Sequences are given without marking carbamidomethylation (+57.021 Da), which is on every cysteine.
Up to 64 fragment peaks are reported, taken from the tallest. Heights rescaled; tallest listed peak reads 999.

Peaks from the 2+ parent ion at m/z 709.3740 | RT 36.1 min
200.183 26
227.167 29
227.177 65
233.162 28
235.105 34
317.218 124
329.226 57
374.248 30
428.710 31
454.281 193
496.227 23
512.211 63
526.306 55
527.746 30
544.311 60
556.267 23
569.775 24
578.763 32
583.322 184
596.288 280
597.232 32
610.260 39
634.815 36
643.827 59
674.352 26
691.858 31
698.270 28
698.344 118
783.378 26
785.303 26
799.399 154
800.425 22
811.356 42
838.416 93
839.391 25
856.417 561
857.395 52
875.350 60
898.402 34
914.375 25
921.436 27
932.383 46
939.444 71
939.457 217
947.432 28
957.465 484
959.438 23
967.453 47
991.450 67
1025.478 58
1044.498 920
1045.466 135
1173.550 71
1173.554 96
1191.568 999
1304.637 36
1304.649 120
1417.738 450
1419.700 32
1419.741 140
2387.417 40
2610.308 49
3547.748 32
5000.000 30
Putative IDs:
1. IIFSTGTDEHGLK, probability 99%
Modified residues: none | Calculated mass: 1416.7249 Da | Error: +6.0 ppm | Share of listed intensity explained: 74% | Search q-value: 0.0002 | Neutral mass: 1416.733 Da | Stretches of unproven order: G11-K13
Marked peaks: 227.177 b2; 317.218 y3; 374.248 b3; 428.710 y8²⁺; 454.281 y4; 544.311 b5-H2O; 583.322 y5; 596.288 y11²⁺; 643.827 y12-H2O²⁺; 698.344 y6; 799.399 y7; 838.416 y8-H2O; 839.391 y8-NH3; 856.417 y8; 939.457 y9-H2O; 957.465 y9; 1044.498 y10; 1173.554 y11-H2O; 1191.568 y11; 1304.649 y12; 1417.738 precursor

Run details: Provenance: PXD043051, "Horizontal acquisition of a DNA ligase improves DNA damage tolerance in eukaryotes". Sample source (organism): Adineta vaga. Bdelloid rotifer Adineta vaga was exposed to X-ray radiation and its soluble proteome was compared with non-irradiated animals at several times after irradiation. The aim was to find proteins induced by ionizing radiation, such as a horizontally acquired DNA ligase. Recorded for this sample: material: whole animal soluble protein extract. Peptides were generated by digestion with trypsin. Data acquired on timsTOF Pro.